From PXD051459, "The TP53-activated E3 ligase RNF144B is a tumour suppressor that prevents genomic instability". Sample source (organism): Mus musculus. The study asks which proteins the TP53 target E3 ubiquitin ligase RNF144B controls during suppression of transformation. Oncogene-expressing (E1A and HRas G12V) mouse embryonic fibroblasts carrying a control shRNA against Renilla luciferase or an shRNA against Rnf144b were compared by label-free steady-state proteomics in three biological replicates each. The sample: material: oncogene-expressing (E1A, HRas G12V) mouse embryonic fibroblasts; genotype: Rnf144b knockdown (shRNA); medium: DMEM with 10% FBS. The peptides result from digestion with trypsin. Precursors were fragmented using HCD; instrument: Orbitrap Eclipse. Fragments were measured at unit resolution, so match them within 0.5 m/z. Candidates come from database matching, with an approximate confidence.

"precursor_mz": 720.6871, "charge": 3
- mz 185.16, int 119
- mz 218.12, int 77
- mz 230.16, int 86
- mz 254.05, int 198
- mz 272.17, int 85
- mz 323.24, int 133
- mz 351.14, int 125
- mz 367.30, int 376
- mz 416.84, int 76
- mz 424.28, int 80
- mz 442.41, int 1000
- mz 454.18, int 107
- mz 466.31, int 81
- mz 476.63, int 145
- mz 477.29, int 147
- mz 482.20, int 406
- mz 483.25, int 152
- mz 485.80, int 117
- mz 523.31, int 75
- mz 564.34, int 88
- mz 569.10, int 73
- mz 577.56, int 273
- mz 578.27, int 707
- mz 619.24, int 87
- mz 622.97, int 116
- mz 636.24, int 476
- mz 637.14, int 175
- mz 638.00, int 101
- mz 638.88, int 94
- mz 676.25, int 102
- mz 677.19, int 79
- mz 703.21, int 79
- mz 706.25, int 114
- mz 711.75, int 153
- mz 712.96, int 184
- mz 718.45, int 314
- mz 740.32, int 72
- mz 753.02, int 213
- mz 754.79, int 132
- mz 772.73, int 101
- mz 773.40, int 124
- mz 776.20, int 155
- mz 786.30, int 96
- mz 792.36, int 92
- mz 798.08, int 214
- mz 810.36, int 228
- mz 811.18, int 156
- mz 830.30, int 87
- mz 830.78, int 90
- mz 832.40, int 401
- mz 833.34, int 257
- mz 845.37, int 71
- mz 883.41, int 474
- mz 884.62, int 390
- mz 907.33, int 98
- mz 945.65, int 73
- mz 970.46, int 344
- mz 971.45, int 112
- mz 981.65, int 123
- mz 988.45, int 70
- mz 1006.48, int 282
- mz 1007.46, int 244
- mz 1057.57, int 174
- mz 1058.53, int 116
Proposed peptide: SSPPATDPGPVPSSPSQEPPTK (0.90)
Modified residues: none | Share of listed intensity explained: 40% | Bonds covered: 8 of 21 | Protein match: UBX domain-containing protein 1 (Ubxn1, Q922Y1) | Species: Mus musculus | Measured neutral mass: 2159.039 Da
Assigned peaks: 442.41 y4 or y8^2+ | 578.27 y11^2+ | 883.41 y8 | 970.46 y9 | 1006.48 b11 | 810.36 b9 or y16^2+ | 753.02 y15^2+ | 254.05 b3-H2O | 1057.57 y10 | 351.14 b4-H2O | 485.80 y9^2+ | 1058.53 y10 13C | 971.45 y9 13C | 907.33 b10 | 786.30 y7 | 792.36 b9-H2O | 230.16 y2-H2O | 272.17 b3 | 424.28 y4-H2O | 523.31 b6-H2O | 988.45 b11-H2O